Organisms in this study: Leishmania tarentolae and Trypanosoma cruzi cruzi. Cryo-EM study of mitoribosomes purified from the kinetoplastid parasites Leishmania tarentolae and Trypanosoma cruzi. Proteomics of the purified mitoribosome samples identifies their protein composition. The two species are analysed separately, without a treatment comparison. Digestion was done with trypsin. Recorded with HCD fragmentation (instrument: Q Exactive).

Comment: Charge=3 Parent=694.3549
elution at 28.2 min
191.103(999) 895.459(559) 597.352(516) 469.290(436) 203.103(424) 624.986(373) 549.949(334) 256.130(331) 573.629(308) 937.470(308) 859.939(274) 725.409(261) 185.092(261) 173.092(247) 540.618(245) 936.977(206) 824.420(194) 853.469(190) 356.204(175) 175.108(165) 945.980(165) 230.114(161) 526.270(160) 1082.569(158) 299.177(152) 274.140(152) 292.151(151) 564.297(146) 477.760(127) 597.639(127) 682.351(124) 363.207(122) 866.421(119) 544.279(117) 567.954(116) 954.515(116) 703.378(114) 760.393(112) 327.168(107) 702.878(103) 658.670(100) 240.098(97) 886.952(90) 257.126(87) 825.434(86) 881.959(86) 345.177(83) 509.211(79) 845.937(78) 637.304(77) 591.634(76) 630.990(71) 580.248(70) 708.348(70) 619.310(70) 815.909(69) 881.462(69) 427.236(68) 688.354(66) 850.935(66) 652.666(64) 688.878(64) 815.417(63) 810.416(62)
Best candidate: RQALQQQTQKGHDGAAATTA [very strong]
Mods: none
Formula: C84H141N31O31
Calculated mass: 2080.0410 Da
Error: +0.9 ppm
Matched intensity: 64%
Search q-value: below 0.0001
Species: Leishmania tarentolae
Precursor neutral mass: 2080.043 Da
Peak labels:
y2: 191.103
b17 2+: 895.459
b5: 597.352
b4: 469.290
internal TT: 203.103
b16 2+: 859.939
b6: 725.409
internal TT-H2O: 185.092
y2-H2O: 173.092
b18-H2O 2+: 936.977
b15 2+: 824.420
b7: 853.469
b3: 356.204
internal TT-CO: 175.108
b18 2+: 945.980
internal QT: 230.114
b9: 1082.569
b5 2+: 299.177
y3-H2O: 274.140
y3: 292.151
b8 2+: 477.760
b6 2+: 363.207
y7-H2O: 544.279
b8: 954.515
b12 2+ M+1: 703.378
b13 2+: 760.393
b12 2+: 702.878
b17-NH3 2+: 886.952
internal QQ: 257.126
y4-H2O: 345.177
b15-NH3 2+: 815.909
b7 2+: 427.236
precursor-H2O 3+: 688.354
b16-H2O 2+: 850.935
b15-H2O 2+: 815.417